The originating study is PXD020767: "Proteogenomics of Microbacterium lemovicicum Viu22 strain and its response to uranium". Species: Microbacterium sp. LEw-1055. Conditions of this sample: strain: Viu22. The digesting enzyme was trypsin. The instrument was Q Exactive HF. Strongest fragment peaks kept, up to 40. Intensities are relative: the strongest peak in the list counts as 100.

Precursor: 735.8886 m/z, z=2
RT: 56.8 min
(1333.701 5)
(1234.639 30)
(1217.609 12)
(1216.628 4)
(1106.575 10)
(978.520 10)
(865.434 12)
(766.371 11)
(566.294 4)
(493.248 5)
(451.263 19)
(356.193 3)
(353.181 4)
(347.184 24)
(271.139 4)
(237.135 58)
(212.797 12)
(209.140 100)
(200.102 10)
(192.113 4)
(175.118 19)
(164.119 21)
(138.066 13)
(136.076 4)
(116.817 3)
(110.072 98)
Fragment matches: 175.118 is y1, 451.263 is y3, 566.294 is y4, 766.371 is y6, 865.434 is y7, 978.520 is y8, 1106.575 is y9, 1234.639 is y10, 1333.701 is y11, 237.135 is b2, 493.248 is b4, 1216.628 is y10-H2O, 1217.609 is y10-NH3, 347.184 is b3-H2O, 209.140 is a2, 356.193 is internal VQQ, 110.072 is imm(H), 136.076 is imm(Y)
Sequence: HVQQLVAEDYLR
Assignment confidence: confident
Other contenders: none in contention
Modified residues: none
Formula: C65H103N19O20
Precursor mass error: -0.0 ppm
Neutral mass: 1469.763 Da
Order taken from the database: A7-E8, Y10-L11